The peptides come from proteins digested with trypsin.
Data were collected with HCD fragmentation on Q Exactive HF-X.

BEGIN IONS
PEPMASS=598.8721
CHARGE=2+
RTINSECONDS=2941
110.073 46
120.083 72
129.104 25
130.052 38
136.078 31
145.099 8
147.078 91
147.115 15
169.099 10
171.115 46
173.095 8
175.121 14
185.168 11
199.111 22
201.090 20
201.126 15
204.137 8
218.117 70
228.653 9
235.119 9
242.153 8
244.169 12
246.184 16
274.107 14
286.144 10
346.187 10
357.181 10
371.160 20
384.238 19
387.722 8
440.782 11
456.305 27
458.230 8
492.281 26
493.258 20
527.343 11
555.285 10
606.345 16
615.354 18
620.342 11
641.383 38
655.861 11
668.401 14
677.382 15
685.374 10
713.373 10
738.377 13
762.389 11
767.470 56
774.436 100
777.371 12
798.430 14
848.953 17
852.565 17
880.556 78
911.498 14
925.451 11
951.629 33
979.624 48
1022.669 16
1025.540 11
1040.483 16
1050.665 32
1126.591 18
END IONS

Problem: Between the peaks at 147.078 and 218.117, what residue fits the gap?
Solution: With a residue mass of 71.037, alanine (A) matches the gap of 71.039.

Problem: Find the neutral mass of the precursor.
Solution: The neutral mass is 1195.730 Da, from (m/z − 1.00728) × 2.

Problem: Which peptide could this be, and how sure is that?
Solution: VLRPAMVIVAQ
Posterior probability: 99%

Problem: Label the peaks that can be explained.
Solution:
* 130.052 = y(1)-NH3
* 147.078 = y(1)
* 185.168 = a(2)
* 201.090 = y(2)-NH3
* 218.117 = y(2)
* 384.238 = b(7)++
* 440.782 = b(8)++
* 668.401 = b(6)
* 767.470 = b(7)
* 852.565 = a(8)
* 880.556 = b(8)
* 951.629 = a(9)
* 979.624 = b(9)
* 1022.669 = a(10)
* 1050.665 = b(10)

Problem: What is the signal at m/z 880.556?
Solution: Identity of m/z 880.556: b(8) - the first 8 residues (VLRPAMVI), charge 1+.

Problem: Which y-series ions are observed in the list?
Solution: y1 and y2.

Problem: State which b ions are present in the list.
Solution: b6, b7, b8, b9 and b10.